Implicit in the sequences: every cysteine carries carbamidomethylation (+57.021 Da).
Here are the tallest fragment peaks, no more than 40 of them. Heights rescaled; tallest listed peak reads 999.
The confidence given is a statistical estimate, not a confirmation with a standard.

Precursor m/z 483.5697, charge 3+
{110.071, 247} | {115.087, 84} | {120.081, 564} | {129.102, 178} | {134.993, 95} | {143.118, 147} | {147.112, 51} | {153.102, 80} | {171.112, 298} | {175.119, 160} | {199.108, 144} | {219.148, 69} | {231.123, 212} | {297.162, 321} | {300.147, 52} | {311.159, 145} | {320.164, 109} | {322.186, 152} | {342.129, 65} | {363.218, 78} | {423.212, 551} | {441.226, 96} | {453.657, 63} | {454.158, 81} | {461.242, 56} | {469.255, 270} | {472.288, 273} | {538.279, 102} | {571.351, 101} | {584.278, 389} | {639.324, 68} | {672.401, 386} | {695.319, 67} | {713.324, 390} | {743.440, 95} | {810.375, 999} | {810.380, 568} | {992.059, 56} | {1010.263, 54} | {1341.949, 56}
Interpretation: (fo)-FKHPTPEDFFR
Match probability: 75%
Other contenders: FK(fo)HPTPEDFFR (confidence 5%)
Measured neutral mass: 1447.687 Da
Peaks accounted for (first sequence): 175.119 is y(1) | 322.186 is y(2) | 469.255 is y(3) | 584.278 is y(4) | 713.324 is y(5) | 810.380 is y(6) | 441.226 is b(3) | 538.279 is b(4) | 639.324 is b(5) | 320.164 is b(5)++ | 695.319 is y(5)-H2O | 423.212 is b(3)-H2O | 311.159 is b(5)-H2O++ | 171.112 is int. PT-CO | 199.108 is int. PT | 342.129 is int. PED | 110.071 is immonium H | 120.081 is immonium F

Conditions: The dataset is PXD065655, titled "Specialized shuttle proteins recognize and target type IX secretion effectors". Sample source (organism): Flavobacterium johnsoniae. Experimental condition: strain: CJ1827 (streptomycin-resistant derivative of ATCC 17061); material: cell lysate; medium: Casitone Yeast Extract (CYE); extract: anti-GFP co-immunoprecipitation after DSSO cross-linking. Digestion of the proteins employed trypsin. The mass spectrometer was Q Exactive Plus. Charge deconvolution was applied to those fragments whose charge was readable.